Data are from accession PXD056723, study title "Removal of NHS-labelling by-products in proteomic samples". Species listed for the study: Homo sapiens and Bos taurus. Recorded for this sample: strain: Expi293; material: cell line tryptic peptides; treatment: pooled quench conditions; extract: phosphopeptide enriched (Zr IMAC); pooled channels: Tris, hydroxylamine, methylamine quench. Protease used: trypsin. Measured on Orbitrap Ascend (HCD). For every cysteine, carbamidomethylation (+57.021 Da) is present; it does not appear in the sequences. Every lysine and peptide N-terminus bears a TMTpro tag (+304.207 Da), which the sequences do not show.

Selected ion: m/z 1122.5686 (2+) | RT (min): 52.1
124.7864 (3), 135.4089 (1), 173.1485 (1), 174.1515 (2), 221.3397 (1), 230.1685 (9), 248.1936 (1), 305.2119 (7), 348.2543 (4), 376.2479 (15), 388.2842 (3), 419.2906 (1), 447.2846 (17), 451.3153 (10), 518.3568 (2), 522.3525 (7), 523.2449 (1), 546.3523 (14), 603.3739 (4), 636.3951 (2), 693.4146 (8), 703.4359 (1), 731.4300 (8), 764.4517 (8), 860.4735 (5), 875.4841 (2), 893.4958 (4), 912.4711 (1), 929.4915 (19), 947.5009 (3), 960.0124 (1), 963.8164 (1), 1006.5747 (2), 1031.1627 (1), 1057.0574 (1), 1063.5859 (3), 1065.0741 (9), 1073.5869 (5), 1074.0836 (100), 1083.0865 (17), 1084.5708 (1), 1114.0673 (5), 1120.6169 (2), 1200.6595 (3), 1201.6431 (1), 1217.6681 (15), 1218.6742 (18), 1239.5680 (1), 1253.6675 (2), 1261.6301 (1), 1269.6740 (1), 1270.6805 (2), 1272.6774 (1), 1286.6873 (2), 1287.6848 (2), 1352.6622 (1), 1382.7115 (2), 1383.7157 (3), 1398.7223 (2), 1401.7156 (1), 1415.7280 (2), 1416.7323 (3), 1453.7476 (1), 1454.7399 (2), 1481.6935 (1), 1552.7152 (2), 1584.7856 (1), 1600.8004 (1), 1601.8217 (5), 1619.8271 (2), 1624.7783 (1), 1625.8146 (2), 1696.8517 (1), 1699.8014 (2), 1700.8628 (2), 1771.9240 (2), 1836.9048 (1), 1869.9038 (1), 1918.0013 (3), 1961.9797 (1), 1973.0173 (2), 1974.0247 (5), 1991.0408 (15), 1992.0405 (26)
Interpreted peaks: 305.2119: whole tag, 348.2543: a1, 376.2479: b1, 419.2906: a2, 447.2846: b2, 451.3153: y1, 518.3568: a3, 522.3525: y2, 546.3523: b3, 603.3739: b4, 636.3951: y3, 693.4146: y4, 703.4359: a5, 731.4300: b5, 764.4517: y5, 860.4735: b6, 875.4841: y6-H2O, 893.4958: y6, 929.4915: b7-H3PO4, 1006.5747: y7, 1073.5869: p-H3PO4²⁺, 1120.6169: y9, 1217.6681: y10, 1218.6742: y10 13C, 1253.6675: b11-H3PO4, 1286.6873: y11-H3PO4, 1287.6848: y11-H3PO4 13C, 1382.7115: b12-H3PO4, 1415.7280: y12-H3PO4, 1416.7323: y12-H3PO4 13C, 1453.7476: b13-H3PO4, 1600.8004: y14-H3PO4
Best hit: AAVGQES(+79.97)PGGLEAGNAK
Assignment confidence: 99%
Runners-up: none
Mods: phosphorylation on S7
Chemical formula: C80[13C]14H157N22[15N]4O34P
Monoisotopic mass: 2243.1444 Da
Intensity explained: 43%
Backbone bonds with an ion: 15 of 16
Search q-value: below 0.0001
Protein's organism: Homo sapiens
Residues whose order the peaks leave open: none